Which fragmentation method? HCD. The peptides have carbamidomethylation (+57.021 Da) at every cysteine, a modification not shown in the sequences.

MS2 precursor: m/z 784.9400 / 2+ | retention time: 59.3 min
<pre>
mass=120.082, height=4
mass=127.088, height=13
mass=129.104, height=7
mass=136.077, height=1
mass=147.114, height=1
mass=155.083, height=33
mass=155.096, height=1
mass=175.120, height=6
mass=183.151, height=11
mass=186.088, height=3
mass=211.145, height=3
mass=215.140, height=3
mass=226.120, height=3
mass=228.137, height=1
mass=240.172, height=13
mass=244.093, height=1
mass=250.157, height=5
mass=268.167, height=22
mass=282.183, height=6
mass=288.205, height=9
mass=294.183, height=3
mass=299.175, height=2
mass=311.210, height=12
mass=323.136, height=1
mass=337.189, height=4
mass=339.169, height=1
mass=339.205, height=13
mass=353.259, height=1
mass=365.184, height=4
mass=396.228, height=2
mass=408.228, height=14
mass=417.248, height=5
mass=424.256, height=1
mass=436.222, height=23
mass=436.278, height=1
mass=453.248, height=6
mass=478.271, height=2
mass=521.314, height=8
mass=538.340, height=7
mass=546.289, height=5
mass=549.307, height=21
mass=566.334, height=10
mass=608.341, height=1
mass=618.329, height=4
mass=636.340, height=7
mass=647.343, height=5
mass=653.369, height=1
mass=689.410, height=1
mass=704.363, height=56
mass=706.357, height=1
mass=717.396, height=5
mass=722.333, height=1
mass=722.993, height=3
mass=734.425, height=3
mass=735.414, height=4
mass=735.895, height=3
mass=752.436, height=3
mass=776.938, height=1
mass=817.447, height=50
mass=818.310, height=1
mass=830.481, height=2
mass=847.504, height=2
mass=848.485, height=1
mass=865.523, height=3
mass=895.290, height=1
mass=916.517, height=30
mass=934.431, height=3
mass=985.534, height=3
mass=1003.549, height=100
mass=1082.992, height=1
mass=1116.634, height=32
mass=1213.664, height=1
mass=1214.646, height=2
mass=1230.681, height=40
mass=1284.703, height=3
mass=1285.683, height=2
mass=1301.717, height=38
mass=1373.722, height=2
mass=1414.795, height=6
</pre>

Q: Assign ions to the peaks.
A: 175.120 [y1 +R], 288.205 [y2 +L], 417.248 [y3 +E], 546.289 [y4 +E], 647.343 [y5 +T], 704.363 [y6 +G], 817.447 [y7 +L], 916.517 [y8 +V], 1003.549 [y9 +S], 1116.634 [y10 +L], 1230.681 [y11 +N], 1301.717 [y12 +A], 1414.795 [y13 +I], 155.083 [b2 +GP], 268.167 [b3 +I], 339.205 [b4 +A], 453.248 [b5 +N], 566.334 [b6 +L], 653.369 [b7 +S], 752.436 [b8 +V], 865.523 [b9 +L], 985.534 [y9-H2O], 250.157 [b3-H2O], 436.222 [b5-NH3], 549.307 [b6-NH3], 636.340 [b7-NH3], 734.425 [b8-H2O], 735.414 [b8-NH3], 847.504 [b9-H2O], 127.088 [a2], 240.172 [a3], 311.210 [a4], 538.340 [a6], 183.151 [internal PI-CO], 186.088 [internal AN], 211.145 [internal PI], 228.137 [internal NL], 282.183 [internal PIA], 299.175 [internal IAN], 396.228 [internal PIAN]

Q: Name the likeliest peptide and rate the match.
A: GPIANLSVLGTEELR (high, 99%)

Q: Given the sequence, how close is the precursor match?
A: The calculated m/z equals 784.9358; accordingly, the error equals +5.4 ppm.

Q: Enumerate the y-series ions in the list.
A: y1, y2, y3, y4, y5, y6, y7, y8, y9, y10, y11, y12 and y13.